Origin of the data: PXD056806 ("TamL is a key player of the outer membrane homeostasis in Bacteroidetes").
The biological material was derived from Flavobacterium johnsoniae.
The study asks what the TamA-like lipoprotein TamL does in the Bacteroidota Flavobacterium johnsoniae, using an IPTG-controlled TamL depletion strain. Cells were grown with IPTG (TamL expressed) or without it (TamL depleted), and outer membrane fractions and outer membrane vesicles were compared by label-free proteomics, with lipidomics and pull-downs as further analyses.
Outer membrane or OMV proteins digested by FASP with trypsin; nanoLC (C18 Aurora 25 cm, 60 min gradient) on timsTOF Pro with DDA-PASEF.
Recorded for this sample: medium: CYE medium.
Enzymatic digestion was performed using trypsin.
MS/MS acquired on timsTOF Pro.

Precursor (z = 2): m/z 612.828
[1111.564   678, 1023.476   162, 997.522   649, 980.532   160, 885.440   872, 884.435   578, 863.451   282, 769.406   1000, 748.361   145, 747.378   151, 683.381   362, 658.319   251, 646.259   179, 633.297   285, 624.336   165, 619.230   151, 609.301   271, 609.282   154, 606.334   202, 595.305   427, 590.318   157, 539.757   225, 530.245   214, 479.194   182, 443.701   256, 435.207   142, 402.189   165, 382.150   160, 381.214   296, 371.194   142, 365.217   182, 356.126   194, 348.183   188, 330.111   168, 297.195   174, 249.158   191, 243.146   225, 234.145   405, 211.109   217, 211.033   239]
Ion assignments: y2 = 234.145, y3 = 381.214, y7 = 769.406, y8 = 884.435, y9 = 997.522, y10 = 1111.564, b2-NH3 = 211.109
Proposed sequence: LNLDSTSLFSK - 99%
PTMs: none; Formula: C54H89N13O19; Calculated monoisotopic mass: 1223.6398 Da; Intensity explained: 34%; Bonds covered: 6 of 10; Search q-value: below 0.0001; Residues the ladder does not order: S5-L8, S10-K11